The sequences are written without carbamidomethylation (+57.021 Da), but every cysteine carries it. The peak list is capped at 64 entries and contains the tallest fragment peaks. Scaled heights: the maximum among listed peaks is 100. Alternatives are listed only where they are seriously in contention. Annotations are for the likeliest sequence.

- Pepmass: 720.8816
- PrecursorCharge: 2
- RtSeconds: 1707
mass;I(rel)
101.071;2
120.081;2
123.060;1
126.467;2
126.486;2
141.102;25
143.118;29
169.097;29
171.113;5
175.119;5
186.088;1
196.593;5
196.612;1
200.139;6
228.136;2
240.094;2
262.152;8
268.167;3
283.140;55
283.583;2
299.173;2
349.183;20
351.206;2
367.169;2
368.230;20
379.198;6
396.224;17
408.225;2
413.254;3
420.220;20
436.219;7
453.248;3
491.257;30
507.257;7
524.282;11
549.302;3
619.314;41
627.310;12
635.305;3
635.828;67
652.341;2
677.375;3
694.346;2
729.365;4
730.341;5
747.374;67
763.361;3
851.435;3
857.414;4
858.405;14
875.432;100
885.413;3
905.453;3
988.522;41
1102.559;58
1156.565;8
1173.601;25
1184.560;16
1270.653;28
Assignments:
175.119: y(1)
262.152: y(2)
349.183: y(3)
420.220: y(4)
491.257: y(5)
619.314: y(6)
747.374: y(7)
875.432: y(8)
988.522: y(9)
1102.559: y(10)
1173.601: y(11)
1270.653: y(12)
635.828: y(12)++
171.113: b(2)
268.167: b(3)
453.248: b(5)
729.365: y(7)-H2O
730.341: y(7)-NH3
857.414: y(8)-H2O
858.405: y(8)-NH3
1156.565: y(11)-NH3
627.310: y(12)-NH3++
436.219: b(5)-NH3
549.302: b(6)-NH3
143.118: a(2)
141.102: internal-PA-CO
169.097: internal-PA
186.088: internal-AN
200.139: internal-NL-CO
228.136: internal-NL
283.140: internal-PAN
299.173: internal-ANL
396.224: internal-IPAN
524.282: internal-PANLQ
652.341: internal-PANLQQ
101.071: imm(Q)
Suggested sequence: GIPANLQQQAASSR [99%]
PTMs: none | Mass error: +0.4 ppm | Share of listed intensity explained: 89% | Cleavages seen: 12 of 13 | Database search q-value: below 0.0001 | Cleavage: one end was not made by the enzyme

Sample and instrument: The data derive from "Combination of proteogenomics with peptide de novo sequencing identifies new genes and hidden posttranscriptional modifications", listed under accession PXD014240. The sample analysed here came from Sordaria macrospora. Cleavage enzyme: trypsin.